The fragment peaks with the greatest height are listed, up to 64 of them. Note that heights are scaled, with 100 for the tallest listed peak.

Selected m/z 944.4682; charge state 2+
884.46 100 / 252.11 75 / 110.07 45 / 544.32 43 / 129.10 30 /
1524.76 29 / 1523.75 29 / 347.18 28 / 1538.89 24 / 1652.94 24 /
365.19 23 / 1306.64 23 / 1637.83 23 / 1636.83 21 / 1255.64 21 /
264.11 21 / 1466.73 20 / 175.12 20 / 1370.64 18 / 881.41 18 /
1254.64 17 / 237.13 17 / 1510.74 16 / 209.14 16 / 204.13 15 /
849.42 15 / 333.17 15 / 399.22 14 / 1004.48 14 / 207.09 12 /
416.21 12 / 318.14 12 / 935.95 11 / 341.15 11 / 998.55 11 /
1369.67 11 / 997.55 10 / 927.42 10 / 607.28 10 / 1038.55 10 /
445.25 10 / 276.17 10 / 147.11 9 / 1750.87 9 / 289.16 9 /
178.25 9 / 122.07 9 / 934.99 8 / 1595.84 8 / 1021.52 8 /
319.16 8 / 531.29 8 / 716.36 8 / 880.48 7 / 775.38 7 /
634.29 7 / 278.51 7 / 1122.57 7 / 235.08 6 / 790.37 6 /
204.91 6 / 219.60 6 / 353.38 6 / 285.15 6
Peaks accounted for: no ion series assigned
Proposed peptide: unknown
Observed mass: 1886.922 Da

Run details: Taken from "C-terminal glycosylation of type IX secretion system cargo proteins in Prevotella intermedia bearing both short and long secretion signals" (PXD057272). Source organism: Prevotella intermedia ATCC 25611 = DSM 20706. The peptides come from proteins digested with trypsin. Analysis was carried out on Orbitrap Fusion Lumos.